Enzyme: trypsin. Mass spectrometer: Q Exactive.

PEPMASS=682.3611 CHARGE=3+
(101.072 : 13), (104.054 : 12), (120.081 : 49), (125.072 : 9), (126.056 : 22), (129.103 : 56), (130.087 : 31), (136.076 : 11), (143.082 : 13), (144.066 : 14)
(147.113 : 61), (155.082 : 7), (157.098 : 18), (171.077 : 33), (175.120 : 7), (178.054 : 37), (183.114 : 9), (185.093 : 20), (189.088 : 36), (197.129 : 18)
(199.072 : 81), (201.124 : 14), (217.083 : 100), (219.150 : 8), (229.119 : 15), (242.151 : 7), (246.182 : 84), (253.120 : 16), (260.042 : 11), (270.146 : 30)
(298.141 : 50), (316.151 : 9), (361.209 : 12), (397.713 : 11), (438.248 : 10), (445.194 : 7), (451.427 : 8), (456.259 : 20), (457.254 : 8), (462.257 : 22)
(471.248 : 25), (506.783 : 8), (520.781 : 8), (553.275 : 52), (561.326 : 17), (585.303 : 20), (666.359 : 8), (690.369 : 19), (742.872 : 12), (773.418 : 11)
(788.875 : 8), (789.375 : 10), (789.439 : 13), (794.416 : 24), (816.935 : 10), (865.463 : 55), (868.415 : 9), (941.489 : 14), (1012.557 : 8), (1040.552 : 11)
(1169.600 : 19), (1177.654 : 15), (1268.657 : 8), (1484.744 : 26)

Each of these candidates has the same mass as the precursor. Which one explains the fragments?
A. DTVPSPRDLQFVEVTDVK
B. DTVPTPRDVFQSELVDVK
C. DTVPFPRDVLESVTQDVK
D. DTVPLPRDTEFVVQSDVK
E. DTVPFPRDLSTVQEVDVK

A
Counting the matched b and y ions gives 16 for A, 8 for B, 7 for C, 7 for D and 7 for E.

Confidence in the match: 99%
Annotation: 147.11 = y1, 246.18 = y2, 361.21 = y3, 462.26 = y4, 561.33 = y5, 690.37 = y6, 789.44 = y7, 1177.65 = y10, 773.42 = y13²⁺, 816.94 = y14²⁺, 865.46 = y15²⁺, 217.08 = b2, 316.15 = b3, 868.42 = b8, 1484.74 = b13, 742.87 = b13²⁺, 129.10 = y1-H2O, 130.09 = y1-NH3, 199.07 = b2-H2O, 298.14 = b3-H2O, 189.09 = a2, 157.10 = internal PS-CO, 183.11 = internal TV-H2O, 185.09 = internal PS, 197.13 = internal VP, 201.12 = internal TV, 229.12 = internal DL, 242.15 = internal LQ, 438.25 = internal PSPR, 445.19 = internal EVTD, 553.28 = internal PSPRD, 666.36 = internal PSPRDL, 101.07 = imm. Q, 120.08 = imm. F